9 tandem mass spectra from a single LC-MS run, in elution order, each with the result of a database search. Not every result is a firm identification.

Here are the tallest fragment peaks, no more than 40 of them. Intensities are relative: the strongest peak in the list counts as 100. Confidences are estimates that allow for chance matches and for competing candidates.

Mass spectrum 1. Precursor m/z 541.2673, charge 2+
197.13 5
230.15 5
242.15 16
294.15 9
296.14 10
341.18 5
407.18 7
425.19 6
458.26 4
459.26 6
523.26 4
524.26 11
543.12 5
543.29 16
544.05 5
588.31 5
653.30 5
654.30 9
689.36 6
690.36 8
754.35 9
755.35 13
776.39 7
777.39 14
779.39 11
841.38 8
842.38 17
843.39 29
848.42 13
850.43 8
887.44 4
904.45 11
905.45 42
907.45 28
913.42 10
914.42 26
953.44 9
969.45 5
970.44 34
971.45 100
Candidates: not identified
Observed mass: 1080.520 Da

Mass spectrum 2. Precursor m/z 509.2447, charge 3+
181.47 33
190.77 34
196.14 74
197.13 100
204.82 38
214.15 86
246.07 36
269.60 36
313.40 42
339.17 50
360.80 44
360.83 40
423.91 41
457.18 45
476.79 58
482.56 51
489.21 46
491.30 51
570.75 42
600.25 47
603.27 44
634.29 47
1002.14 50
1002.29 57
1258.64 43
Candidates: unassigned
Observed mass: 1524.712 Da

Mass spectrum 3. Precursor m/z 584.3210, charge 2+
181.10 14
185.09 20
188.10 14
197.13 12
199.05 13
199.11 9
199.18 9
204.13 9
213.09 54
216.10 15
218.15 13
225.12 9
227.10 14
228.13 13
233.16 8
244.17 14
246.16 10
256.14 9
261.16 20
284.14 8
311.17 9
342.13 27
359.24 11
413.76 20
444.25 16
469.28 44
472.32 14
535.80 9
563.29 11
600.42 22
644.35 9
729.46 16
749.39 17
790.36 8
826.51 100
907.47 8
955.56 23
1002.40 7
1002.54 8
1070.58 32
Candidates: unknown
Observed mass: 1166.627 Da

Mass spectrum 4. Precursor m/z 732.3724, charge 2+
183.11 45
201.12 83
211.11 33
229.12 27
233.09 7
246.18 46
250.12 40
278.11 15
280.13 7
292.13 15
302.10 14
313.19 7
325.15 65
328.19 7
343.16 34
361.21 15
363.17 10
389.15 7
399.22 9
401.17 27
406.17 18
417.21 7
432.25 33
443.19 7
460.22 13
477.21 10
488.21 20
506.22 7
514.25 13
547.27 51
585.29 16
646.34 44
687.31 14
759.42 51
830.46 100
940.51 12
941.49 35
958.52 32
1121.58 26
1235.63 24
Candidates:
* EGLVENLEEYLR, doubtful
Observed mass: 1462.730 Da
Matched peaks:
m/z 399.22: b4

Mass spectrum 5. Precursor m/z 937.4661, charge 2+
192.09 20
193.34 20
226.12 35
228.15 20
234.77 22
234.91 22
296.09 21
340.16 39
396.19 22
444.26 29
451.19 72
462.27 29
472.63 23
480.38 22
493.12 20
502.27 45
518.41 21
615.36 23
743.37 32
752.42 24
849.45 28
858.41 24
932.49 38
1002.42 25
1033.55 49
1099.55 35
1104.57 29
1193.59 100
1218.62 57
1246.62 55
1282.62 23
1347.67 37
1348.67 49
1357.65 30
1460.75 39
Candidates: not identified
Observed mass: 1872.918 Da

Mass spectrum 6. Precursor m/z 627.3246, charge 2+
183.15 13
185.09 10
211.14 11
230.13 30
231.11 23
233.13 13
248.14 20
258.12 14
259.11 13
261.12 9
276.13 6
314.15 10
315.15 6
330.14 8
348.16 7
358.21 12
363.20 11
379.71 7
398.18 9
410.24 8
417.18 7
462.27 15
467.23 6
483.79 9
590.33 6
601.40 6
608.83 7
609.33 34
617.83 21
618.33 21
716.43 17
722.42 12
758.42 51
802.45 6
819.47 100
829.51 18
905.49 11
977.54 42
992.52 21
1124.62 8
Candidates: none found
Observed mass: 1252.635 Da
Several fragments fit a peptide of similar m/z: QFGTPLFVTSR (2+), giving b2 276.13, y3 363.20, y4 462.27, y5 609.33, y6 722.42, y7 819.47, y9 977.54, y10 1124.62

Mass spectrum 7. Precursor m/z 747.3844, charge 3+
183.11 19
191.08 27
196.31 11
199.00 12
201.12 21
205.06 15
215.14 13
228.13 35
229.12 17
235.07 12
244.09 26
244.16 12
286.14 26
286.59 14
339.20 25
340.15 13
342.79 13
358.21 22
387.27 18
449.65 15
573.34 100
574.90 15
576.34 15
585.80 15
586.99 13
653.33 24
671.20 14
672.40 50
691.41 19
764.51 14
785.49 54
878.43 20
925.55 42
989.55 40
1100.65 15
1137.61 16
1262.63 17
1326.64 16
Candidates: unidentified
Observed mass: 2239.131 Da
Several fragments fit a peptide of similar m/z: LNEM(+15.99)GM(+15.99)LVGEIVR (2+), giving b2 228.13, y3 387.27, y5 573.34, y6 672.40, y7 785.49, y9 989.55

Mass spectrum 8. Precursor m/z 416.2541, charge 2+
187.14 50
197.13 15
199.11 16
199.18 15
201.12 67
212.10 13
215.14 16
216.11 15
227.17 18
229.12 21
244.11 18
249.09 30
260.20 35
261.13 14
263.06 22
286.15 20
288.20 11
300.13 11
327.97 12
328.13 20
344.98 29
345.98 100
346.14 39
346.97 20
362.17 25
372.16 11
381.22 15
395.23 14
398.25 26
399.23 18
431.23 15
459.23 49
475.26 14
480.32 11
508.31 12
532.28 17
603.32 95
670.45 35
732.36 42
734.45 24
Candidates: none found
Observed mass: 830.494 Da

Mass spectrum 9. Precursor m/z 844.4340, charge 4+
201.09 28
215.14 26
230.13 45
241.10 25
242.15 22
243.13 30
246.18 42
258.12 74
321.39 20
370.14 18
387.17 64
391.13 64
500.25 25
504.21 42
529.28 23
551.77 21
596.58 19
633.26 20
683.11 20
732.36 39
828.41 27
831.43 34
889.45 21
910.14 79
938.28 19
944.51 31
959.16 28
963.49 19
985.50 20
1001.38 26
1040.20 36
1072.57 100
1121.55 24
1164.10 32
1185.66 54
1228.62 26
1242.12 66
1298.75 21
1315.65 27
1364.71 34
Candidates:
* WAELFPSDKLNRPAQVEAGFRSDSQGIEVK, tentative
Observed mass: 3373.707 Da
Matched peaks:
m/z 246.18: y2
m/z 1364.71: y25++
m/z 910.14: y25+++
m/z 959.16: y26+++
m/z 258.12: b2
m/z 387.17: b3
m/z 500.25: b4
m/z 1242.12: b22-NH3++
m/z 230.13: a2
Looks chimeric with: M(+15.99)DQLIQLVEATQQR (2+), giving b3 391.13, b4 504.21, y6 732.36, y7 831.43, y8 944.51, y9 1072.57, y10 1185.66, y11 1298.75

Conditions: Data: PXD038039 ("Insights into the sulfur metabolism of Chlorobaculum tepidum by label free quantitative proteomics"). This sample is of Chlorobaculum tepidum TLS origin. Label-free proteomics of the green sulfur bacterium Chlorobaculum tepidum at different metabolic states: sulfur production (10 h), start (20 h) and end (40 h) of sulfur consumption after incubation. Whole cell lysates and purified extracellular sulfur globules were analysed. Conditions of this sample: material: whole cell lysate; time: 40 hours post incubation. Protease: trypsin. How were the ions fragmented? By HCD.